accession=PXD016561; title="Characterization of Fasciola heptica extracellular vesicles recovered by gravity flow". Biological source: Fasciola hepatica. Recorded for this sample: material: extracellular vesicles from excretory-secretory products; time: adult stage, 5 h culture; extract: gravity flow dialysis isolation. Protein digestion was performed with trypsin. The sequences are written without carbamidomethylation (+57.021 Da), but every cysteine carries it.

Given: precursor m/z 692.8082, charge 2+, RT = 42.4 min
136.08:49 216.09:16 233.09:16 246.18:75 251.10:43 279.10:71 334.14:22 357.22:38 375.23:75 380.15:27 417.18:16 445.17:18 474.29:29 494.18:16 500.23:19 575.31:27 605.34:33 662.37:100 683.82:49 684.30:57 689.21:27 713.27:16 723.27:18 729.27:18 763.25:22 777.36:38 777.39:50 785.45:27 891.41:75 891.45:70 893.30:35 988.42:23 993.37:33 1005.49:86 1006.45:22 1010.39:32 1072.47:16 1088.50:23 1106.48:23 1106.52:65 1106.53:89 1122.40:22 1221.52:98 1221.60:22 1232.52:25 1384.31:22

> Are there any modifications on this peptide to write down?
No reportable modification.

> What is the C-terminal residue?
Lysine, K.

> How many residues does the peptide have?
The peptide is 12 residues long.

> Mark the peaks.
662.37 → y6
1221.52 → y11
1005.49 → y9
246.18 → y2
375.23 → y3
891.41 → y8
279.10 → b2
1106.52 → y10
684.30 → precursor-NH3++
777.39 → y7
683.82 → precursor-H2O++
136.08 → imm Y
251.10 → a2
357.22 → y3-H2O
893.30 → b8-H2O
605.34 → y5
993.37 → b9-NH3
1010.39 → b9
474.29 → y4
380.15 → b3
1088.50 → y10-H2O
988.42 → y9-NH3
763.25 → b7-NH3
1122.40 → b10-NH3
723.27 → b6
445.17 → int. DTNN
494.18 → b4
417.18 → int. GMVE

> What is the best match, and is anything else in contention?
YDTNNDGMVEVK
How sure: high

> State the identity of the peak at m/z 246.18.
The peak at m/z 246.18 belongs to y2, i.e. the last 2 residues (VK), charge 1+.

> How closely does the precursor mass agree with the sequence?
The calculated m/z is 692.8061, so the error is +3.0 ppm.

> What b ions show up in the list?
b2, b3, b4, b6 and b9.

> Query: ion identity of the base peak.
That peak, m/z 662.37, is y6: the last 6 residues (GMVEVK), charge 1+.